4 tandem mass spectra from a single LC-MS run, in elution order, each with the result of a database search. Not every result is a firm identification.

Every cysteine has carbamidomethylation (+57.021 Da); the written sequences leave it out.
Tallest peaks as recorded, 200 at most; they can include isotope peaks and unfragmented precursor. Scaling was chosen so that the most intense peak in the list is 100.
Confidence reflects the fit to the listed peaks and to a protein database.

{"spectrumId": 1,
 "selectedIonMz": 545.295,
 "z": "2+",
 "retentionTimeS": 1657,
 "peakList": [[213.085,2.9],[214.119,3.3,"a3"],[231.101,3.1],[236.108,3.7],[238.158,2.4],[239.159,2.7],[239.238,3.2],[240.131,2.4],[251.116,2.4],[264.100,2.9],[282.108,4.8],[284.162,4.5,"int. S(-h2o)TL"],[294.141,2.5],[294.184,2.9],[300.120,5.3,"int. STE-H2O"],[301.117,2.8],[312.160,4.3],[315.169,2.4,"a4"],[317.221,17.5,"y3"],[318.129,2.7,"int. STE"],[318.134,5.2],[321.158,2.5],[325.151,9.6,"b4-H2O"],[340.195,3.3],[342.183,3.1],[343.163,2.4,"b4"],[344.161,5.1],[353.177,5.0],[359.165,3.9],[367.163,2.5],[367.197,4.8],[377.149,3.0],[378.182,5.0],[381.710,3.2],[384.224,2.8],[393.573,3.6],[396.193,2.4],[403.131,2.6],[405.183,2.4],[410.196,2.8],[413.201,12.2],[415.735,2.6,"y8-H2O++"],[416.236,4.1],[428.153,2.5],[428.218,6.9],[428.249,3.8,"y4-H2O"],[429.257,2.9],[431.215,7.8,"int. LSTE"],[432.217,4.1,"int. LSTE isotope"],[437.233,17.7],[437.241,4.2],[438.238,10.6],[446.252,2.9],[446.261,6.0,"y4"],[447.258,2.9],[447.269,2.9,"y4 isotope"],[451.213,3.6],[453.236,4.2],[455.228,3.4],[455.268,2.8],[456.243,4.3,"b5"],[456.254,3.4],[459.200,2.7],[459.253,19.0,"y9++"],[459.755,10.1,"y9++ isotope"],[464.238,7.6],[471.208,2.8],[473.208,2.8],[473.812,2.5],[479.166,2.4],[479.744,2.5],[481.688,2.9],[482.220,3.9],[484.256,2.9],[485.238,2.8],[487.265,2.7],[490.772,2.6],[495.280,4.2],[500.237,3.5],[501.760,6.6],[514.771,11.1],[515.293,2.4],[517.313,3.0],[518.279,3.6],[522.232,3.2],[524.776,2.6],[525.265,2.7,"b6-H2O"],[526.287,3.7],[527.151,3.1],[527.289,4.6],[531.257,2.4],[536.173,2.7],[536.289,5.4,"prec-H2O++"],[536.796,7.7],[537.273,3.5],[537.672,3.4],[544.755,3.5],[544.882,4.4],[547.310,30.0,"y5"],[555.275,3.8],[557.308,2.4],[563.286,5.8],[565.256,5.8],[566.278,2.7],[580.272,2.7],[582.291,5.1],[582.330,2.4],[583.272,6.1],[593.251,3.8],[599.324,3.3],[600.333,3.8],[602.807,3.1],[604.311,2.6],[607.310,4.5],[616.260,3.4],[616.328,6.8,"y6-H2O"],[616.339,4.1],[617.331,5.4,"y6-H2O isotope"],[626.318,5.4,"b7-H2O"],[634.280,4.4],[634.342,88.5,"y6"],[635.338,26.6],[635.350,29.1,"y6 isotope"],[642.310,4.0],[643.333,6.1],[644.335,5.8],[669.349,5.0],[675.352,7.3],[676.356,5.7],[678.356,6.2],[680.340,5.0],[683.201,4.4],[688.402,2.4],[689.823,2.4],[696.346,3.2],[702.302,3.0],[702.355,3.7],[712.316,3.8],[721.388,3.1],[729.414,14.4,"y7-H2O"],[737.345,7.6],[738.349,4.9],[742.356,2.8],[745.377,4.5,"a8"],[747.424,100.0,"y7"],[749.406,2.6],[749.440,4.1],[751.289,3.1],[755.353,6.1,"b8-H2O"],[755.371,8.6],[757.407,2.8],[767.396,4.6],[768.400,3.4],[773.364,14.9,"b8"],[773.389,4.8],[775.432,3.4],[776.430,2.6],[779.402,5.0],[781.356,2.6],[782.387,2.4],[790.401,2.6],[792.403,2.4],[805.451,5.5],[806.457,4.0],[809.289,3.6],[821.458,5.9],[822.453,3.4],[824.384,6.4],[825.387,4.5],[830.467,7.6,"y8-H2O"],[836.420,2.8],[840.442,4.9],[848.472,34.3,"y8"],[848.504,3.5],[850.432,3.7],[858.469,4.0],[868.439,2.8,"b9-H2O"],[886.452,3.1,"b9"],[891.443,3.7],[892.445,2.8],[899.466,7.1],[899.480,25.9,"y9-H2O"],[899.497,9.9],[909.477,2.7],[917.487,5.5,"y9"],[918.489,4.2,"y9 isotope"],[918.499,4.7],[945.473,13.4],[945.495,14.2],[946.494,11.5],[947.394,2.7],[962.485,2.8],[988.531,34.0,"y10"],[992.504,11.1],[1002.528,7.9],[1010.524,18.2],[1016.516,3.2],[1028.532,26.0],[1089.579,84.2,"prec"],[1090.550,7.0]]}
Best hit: TAS(-h2o)TLSTELGK
Estimated confidence: more likely than not
Close rivals: TAST(-h2o)LSTELGK - less likely
Neutral mass: 1088.575 Da

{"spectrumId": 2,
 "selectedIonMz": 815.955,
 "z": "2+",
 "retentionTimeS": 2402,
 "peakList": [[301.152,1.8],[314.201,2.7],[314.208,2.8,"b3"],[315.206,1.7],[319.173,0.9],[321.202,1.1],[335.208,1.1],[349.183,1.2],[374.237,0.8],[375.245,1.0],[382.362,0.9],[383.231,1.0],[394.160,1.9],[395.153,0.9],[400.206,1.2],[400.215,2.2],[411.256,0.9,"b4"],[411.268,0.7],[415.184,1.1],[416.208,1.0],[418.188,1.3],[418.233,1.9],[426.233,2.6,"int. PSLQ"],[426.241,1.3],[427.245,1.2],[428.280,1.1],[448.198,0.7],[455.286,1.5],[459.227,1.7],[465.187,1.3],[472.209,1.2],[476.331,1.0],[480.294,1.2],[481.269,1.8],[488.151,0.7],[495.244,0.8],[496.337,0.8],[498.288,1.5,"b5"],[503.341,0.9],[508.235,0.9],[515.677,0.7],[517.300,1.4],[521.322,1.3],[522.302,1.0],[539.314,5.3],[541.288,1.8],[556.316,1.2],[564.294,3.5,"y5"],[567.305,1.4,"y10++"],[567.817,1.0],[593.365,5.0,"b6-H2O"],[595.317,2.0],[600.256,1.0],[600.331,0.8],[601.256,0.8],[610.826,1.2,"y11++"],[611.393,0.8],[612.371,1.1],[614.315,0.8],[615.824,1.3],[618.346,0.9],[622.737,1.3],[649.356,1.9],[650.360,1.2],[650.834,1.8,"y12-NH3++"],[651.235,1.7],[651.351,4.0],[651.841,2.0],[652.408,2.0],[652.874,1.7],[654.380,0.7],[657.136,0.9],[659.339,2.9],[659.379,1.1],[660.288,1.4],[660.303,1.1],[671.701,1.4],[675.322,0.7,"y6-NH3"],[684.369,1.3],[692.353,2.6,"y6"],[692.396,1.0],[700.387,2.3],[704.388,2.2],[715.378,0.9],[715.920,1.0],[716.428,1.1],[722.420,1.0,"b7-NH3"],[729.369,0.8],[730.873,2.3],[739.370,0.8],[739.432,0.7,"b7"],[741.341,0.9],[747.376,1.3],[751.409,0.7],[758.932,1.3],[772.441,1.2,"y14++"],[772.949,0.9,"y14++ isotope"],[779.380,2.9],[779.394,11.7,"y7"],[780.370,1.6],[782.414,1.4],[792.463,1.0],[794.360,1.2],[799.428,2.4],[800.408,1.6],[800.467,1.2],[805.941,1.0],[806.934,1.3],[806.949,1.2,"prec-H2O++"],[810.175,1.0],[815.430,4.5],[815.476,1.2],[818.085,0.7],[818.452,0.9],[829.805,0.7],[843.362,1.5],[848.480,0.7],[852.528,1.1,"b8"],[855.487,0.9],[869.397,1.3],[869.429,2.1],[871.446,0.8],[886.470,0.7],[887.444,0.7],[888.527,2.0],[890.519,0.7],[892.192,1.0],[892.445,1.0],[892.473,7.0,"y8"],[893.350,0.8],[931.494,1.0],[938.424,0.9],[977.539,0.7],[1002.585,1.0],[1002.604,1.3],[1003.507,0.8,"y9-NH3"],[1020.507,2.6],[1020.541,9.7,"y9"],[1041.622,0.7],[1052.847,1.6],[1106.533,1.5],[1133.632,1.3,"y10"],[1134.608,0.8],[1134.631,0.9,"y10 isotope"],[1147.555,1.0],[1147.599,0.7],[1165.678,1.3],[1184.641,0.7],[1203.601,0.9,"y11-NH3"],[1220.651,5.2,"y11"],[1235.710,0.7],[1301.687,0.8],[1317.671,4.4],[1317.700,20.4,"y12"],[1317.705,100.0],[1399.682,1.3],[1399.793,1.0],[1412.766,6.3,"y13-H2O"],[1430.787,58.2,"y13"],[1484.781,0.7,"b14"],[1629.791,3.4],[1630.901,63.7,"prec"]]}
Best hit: SILPSLQLSQDSSKK
Estimated confidence: almost certain
Calculated monoisotopic mass: 1629.8938 Da
Bond coverage: 11 of 14
Neutral mass: 1629.895 Da

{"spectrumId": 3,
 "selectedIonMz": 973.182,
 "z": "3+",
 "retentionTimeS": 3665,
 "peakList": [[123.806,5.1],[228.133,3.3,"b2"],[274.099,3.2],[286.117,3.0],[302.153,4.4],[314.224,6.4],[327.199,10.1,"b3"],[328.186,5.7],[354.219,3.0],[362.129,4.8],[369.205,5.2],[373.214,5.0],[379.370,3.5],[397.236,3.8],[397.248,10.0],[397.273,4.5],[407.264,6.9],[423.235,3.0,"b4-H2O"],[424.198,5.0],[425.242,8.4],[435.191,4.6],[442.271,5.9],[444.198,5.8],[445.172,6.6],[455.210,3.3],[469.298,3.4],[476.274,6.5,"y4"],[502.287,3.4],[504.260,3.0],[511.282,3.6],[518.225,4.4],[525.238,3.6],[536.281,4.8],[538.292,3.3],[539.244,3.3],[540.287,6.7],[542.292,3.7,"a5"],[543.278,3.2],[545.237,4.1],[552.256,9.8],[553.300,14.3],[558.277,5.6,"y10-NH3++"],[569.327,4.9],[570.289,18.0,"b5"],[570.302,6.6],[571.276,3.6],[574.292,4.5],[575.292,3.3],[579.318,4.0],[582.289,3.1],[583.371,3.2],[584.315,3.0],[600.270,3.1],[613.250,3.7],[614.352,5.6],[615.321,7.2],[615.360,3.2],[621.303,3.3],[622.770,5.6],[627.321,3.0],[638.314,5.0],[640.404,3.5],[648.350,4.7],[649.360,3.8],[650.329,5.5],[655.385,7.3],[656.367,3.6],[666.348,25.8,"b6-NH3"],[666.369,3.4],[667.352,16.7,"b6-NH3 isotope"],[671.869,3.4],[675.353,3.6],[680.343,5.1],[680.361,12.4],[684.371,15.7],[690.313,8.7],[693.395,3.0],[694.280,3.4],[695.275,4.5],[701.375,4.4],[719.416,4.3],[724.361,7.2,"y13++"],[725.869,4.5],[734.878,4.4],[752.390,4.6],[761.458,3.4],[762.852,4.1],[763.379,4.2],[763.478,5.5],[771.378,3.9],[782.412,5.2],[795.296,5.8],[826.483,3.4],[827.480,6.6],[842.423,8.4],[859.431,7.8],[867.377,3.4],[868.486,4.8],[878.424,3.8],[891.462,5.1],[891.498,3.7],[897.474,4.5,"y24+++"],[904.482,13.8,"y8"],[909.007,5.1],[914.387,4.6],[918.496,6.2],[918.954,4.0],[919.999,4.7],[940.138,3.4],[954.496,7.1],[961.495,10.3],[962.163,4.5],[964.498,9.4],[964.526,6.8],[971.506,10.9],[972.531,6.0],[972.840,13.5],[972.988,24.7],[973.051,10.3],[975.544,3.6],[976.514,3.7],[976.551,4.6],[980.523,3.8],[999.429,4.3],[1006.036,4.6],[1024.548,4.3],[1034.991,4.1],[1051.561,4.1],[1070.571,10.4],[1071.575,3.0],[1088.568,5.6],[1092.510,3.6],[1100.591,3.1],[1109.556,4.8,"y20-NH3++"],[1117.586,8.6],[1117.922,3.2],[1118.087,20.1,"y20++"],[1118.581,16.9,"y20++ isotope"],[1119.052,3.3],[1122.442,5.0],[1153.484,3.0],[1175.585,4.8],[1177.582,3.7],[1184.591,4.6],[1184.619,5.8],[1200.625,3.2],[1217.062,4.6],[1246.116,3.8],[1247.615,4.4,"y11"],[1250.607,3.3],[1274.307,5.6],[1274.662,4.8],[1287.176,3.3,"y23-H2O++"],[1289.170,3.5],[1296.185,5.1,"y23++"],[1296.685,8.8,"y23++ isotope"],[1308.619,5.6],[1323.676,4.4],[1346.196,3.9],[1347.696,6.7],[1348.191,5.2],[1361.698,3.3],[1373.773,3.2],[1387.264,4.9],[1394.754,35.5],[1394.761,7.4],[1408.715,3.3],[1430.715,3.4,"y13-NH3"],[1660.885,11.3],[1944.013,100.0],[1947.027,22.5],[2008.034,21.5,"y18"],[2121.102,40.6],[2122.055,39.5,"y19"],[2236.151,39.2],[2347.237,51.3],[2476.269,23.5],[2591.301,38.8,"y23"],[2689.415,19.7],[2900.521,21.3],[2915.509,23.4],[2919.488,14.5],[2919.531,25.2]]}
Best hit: LNVNELINGNYLISLDLDN(deam)GQKVTEK
Estimated confidence: more likely than not
Close rivals: LNVNELINGNYLISLDLDNGQ(deam)KVTEK - less likely
Neutral mass: 2916.524 Da

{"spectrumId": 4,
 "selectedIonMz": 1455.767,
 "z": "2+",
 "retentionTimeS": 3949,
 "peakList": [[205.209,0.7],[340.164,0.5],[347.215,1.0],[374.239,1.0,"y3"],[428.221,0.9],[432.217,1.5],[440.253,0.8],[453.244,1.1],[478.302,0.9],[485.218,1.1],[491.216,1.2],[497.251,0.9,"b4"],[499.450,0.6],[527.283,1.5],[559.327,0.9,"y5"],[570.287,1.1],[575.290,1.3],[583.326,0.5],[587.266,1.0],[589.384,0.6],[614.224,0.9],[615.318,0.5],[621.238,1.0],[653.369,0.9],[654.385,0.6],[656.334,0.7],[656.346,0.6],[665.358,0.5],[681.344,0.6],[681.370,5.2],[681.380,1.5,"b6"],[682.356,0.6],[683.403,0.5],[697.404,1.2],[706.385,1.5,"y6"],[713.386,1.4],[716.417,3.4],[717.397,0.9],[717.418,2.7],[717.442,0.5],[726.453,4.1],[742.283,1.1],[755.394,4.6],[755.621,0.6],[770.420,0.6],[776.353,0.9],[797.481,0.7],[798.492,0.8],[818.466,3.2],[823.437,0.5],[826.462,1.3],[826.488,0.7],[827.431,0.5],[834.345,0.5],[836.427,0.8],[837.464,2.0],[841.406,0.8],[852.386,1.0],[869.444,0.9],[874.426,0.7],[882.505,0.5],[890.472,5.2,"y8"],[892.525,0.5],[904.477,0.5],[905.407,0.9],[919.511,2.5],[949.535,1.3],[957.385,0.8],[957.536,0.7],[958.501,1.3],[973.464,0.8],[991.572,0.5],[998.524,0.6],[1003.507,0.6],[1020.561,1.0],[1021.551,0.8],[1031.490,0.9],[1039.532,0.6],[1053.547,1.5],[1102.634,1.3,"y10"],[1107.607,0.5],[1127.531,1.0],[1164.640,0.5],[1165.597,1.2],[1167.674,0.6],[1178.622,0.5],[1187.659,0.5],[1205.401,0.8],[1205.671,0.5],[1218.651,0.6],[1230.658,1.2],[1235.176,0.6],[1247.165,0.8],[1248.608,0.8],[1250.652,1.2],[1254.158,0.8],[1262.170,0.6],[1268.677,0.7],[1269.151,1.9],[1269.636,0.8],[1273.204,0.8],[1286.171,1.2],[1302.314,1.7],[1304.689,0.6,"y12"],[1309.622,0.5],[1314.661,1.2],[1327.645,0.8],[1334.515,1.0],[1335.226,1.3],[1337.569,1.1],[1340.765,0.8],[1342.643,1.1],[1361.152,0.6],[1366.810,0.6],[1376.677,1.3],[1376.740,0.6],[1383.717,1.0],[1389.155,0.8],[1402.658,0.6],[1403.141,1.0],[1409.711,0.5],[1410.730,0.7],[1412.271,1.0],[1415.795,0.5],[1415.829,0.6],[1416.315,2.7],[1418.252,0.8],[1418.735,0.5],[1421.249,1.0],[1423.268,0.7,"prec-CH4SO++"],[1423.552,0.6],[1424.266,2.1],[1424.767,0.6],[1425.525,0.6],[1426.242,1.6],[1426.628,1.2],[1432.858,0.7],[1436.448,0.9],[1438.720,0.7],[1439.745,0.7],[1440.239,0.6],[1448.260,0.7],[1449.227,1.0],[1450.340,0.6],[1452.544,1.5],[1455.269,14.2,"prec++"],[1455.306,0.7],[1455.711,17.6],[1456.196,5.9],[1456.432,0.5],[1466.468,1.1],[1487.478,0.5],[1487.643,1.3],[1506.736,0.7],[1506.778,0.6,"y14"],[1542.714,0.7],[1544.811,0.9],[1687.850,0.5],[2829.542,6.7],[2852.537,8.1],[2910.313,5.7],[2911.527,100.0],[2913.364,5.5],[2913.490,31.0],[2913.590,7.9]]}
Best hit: VM(ox)HIALPIGNDLLMASDIVPSFGQNLK selected as M+1
Estimated confidence: less likely
Close rivals: VM(ox)HIALPIGN(deam)DLLMASDIVPSFGQNLK - less likely
Neutral mass: 2909.519 Da (M+1 peak)

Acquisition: The sample analysed here came from Chryseobacterium nematophagum. Overnight culture supernatants were filtered and proteins precipitated with TCA, then digested with trypsin by FASP. Peptides were run by nanoLC on a C18 Aurora column coupled to a timsTOF HT in DDA-PASEF mode. Recorded for this sample: material: culture supernatant (secreted proteins); genotype: wild type; time: overnight culture; extract: TCA precipitation. Digestion enzyme: trypsin. The measurements were made on timsTOF HT.